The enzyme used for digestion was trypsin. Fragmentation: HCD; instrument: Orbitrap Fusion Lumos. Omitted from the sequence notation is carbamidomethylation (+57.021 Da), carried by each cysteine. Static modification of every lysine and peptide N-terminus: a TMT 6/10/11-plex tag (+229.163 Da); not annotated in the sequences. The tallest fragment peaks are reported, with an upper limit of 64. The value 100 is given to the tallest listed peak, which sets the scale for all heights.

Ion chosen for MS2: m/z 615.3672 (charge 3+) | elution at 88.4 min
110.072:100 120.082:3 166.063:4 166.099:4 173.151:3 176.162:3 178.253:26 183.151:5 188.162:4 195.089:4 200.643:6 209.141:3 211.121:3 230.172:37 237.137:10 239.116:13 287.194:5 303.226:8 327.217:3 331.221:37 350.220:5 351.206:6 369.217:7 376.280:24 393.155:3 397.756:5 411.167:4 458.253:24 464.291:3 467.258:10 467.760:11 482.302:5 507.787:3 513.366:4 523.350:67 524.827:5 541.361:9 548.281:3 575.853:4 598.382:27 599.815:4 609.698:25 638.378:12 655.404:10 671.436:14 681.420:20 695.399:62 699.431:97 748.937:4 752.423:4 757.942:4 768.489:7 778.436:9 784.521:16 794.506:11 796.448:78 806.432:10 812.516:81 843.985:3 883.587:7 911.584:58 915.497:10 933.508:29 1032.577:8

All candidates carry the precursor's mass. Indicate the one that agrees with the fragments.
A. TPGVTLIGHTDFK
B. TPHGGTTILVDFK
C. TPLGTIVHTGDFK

C.

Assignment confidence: 99%
Ions assigned:
* 110.07 = imm. H
* 120.08 = imm. F
* 209.14 = int(VH-CO)
* 211.12 = int(HT-CO)
* 230.17 = cleaved tag
* 237.14 = int(VH)
* 239.12 = int(HT)
* 303.23 = a1
* 331.22 = b1
* 350.22 = int(IVH)
* 369.22 = int(PLGT)
* 376.28 = y1
* 411.17 = int(HTGD)
* 458.25 = y6-H2O++
* 467.26 = y6++
* 467.76 = y6++ iso1
* 482.30 = int(PLGTI)
* 507.79 = y7-H2O++
* 513.37 = a3
* 523.35 = y2
* 524.83 = b8++
* 541.36 = b3
* 598.38 = b4
* 638.38 = y3
* 671.44 = a5
* 681.42 = b5-H2O
* 695.40 = y4
* 699.43 = b5
* 778.44 = y5-H2O
* 784.52 = a6
* 794.51 = b6-H2O
* 796.45 = y5
* 812.52 = b6
* 883.59 = a7
* 911.58 = b7
* 915.50 = y6-H2O
* 933.51 = y6
* 1032.58 = y7